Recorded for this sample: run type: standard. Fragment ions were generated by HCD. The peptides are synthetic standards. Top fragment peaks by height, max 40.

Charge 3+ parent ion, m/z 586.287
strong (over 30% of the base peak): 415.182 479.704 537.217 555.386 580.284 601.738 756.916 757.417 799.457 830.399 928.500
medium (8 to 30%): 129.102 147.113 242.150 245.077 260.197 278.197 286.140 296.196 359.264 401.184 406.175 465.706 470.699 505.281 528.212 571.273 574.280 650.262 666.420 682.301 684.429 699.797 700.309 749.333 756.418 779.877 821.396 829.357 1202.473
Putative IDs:
1. PTKEDEEEDEPVVIK (confident)
Mods: none
Molecular formula: C75H121N17O31
Calculated monoisotopic mass: 1755.8414 Da
Bond coverage: 12 of 14
Measured neutral mass: 1755.839 Da
Fragment matches: y1-H2O 129.102; y1 147.113; internal-ED 245.077; y2 260.197; y5++ 278.197; b5++ 286.140; internal-PVV 296.196; y3 359.264; b7-H2O++ 406.175; b7++ 415.182; b8-H2O++ 470.699; b8++ 479.704; b9-H2O++ 528.212; b9++ 537.217; y5 555.386; b5 571.273; precursor-H2O+++ 580.284; b10++ 601.738; b11++ 650.262; y6-H2O 666.420; b6-H2O 682.301; y6 684.429; b12++ 699.797; b6 700.309; b13++ 749.333; y13++ 779.877; y7 799.457; y14-H2O++ 821.396; b7 829.357; y14++ 830.399; y8 928.500; b10 1202.473